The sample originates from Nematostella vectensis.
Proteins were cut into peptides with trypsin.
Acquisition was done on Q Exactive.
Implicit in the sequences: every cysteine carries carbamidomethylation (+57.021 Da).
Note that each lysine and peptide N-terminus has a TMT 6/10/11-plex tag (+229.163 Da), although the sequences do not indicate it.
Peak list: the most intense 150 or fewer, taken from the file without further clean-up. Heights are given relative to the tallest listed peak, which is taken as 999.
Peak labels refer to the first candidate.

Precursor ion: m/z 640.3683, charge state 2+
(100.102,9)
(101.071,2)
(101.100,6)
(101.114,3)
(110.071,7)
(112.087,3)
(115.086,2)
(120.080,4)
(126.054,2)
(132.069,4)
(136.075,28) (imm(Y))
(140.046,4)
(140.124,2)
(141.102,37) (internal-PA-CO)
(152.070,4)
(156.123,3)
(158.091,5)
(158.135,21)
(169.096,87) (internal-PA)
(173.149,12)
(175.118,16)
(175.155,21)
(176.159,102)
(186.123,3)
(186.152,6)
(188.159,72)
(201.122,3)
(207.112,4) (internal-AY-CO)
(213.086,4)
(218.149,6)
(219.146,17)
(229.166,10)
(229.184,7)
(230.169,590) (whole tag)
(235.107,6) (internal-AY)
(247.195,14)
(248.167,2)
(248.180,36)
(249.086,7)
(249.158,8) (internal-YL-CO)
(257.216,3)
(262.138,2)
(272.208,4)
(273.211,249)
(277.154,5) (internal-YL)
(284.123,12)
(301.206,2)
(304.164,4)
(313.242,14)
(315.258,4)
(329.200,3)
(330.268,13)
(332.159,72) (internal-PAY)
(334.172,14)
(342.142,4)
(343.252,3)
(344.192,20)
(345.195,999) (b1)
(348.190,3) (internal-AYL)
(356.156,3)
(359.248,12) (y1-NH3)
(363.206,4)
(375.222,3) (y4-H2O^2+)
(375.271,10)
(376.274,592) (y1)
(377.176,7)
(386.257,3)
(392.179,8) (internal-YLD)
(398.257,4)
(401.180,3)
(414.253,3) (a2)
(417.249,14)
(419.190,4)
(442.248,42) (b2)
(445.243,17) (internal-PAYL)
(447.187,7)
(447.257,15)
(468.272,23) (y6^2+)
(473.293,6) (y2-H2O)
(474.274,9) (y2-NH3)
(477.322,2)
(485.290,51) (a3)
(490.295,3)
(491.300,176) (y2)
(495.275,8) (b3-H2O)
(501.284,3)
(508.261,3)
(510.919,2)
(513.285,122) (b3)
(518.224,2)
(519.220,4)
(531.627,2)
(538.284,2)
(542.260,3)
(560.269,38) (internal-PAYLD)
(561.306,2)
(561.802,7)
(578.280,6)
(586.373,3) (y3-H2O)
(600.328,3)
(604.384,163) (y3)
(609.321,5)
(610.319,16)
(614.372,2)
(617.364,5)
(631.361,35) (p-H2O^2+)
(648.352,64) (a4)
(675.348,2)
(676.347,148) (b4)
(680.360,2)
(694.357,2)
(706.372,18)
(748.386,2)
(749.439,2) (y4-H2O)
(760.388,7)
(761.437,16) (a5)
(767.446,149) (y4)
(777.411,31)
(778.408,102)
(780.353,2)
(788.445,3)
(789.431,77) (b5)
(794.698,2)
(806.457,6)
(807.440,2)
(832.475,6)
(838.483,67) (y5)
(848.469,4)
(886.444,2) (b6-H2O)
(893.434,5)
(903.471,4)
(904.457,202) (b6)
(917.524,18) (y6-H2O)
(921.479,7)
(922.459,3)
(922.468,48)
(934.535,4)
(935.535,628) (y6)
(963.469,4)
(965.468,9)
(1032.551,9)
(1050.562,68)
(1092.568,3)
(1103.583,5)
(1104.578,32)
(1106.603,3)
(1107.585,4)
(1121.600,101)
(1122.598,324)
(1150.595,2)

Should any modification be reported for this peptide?
None.

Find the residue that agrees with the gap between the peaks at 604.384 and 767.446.
The peaks are 163.062 apart, matching tyrosine (Y) with residue mass 163.063.

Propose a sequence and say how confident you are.
#1 DPAYLDK (prob. 99%)

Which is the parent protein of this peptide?
Choline transporter-like protein (NEMVEDRAFT_v1g241158, A7RWE1), residues 72 to 78.

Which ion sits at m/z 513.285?
The peak at m/z 513.285 belongs to b3, i.e. the first 3 residues (DPA), charge 1+.